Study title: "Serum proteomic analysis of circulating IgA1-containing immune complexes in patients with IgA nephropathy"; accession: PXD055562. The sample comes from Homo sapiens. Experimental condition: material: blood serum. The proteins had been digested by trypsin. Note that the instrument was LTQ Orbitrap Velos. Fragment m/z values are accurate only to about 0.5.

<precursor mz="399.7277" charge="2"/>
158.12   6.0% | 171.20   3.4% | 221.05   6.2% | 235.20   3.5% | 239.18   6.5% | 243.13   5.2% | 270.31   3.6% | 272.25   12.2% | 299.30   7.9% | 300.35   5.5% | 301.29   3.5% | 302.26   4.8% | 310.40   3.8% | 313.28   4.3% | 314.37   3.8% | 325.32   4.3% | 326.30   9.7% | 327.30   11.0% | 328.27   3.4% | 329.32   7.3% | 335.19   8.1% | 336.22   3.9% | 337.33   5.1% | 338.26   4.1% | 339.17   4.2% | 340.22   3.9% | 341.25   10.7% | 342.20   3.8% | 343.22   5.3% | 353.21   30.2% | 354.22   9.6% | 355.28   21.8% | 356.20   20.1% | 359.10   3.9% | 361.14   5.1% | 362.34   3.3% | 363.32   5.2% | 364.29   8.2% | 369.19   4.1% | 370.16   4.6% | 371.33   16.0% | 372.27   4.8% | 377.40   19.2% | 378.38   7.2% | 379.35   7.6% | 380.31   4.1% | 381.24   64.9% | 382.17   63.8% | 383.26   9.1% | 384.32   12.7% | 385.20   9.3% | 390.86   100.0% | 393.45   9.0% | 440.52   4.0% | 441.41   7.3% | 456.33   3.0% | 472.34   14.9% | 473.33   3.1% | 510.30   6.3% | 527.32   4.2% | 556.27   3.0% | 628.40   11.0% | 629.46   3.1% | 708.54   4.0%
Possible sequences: {"LEAVNPR": "weak, 50%", "LGAVEGPR": "very weak, 10%", "other": "weak, 40%"}
Identified fragments for the leading candidate: precursor-H2O²⁺ = 390.86, y2 = 272.25, b5-NH3 = 510.30, y1-NH3 = 158.12, b5 = 527.32, y3-NH3 = 369.19, y5 = 556.27